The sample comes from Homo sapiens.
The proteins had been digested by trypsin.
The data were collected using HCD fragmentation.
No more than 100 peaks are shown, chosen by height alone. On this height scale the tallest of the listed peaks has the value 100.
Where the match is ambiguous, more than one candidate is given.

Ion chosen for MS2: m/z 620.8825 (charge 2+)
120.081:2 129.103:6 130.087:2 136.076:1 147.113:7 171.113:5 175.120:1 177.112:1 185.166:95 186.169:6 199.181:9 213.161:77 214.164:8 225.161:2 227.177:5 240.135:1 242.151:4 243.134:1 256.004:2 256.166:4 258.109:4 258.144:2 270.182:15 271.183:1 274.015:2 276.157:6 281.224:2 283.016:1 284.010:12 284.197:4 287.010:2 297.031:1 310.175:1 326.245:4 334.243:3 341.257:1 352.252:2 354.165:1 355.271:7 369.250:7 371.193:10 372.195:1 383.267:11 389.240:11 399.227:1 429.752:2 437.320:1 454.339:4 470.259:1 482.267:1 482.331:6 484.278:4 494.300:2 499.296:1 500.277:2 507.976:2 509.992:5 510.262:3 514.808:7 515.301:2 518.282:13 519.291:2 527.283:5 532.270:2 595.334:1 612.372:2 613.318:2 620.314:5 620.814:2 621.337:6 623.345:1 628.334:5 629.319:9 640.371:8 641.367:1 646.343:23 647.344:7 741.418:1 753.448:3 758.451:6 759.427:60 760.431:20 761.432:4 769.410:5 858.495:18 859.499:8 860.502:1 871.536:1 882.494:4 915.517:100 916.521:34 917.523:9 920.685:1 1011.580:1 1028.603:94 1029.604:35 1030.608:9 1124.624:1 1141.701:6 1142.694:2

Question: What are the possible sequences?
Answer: VLLGVIQELEK
Certainty: secure, 99%

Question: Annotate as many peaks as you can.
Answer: y1-H2O (129.103), y1-NH3 (130.087), y1 (147.113), int LG (171.113), a2 (185.166), a2 iso1 (186.169), int LL-CO (199.181), b2 (213.161), b2 iso1 (214.164), int LL (227.177), int IQ (242.151), int EL (243.134), int QE (258.109), y2-H2O (258.144), int LGV (270.182), int LGV iso1 (271.183), y2 (276.157), int LLG (284.197), b3 (326.245), a4 (355.271), int IQE (371.193), int IQE iso1 (372.195), b4 (383.267), y3 (389.240), y7^2+ (429.752), a5 (454.339), int VIQE (470.259), b5 (482.331), int IQEL (484.278), y4-H2O (500.277), y9^2+ (514.808), y4 (518.282), y4 iso1 (519.291), precursor-NH3^2+ (612.372), y5-H2O (628.334), y5-NH3 (629.319), y5 (646.343), y5 iso1 (647.344), y6-H2O (741.418), y6 (759.427), y6 iso1 (760.431), y6 iso2 (761.432), y7 (858.495), y7 iso1 (859.499), y7 iso2 (860.502), y8 (915.517), y8 iso1 (916.521), y8 iso2 (917.523), y9-NH3 (1011.580), y9 (1028.603), y9 iso1 (1029.604), y9 iso2 (1030.608)